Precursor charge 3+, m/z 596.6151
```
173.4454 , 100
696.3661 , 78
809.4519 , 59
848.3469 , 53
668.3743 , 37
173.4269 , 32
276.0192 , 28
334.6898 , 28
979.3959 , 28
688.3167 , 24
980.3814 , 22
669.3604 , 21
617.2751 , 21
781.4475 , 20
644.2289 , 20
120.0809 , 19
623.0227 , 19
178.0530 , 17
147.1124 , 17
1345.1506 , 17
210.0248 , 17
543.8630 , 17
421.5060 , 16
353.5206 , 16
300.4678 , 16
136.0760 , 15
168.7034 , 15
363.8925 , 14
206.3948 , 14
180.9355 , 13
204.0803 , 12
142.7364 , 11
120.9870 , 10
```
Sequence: AEREPLLMC(cam)AC(cam)YFK
Probability correct: 0.90
Next best: none found
PTMs: carbamidomethylation on C9 and carbamidomethylation on C11 | Formula: C78H122N20O22S3 | Precursor mass error: +1.7 ppm | Backbone bonds with an ion: 6 of 13 | Order taken from the database: A1-L6, C11-F13
Ion assignments: 120.0809 [imm. F] | 136.0760 [imm. Y] | 147.1124 [y1] | 617.2751 [y4] | 668.3743 [a6] | 688.3167 [y5] | 696.3661 [b6] | 809.4519 [b7] | 848.3469 [y6] | 979.3959 [y7]

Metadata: Sampled organism(s): Mus musculus. Immunoprecipitation of SLX/SLXL1 from mouse testis lysate followed by mass spectrometry. Testes from wild type, Slx knockout, Slxl1 knockout and double knockout males were compared to identify interacting proteins. Recorded for this sample: material: testis lysate; treatment: SLX/SLXL1 antibody immunoprecipitation. Digest: trypsin. Fragment ions were generated by HCD.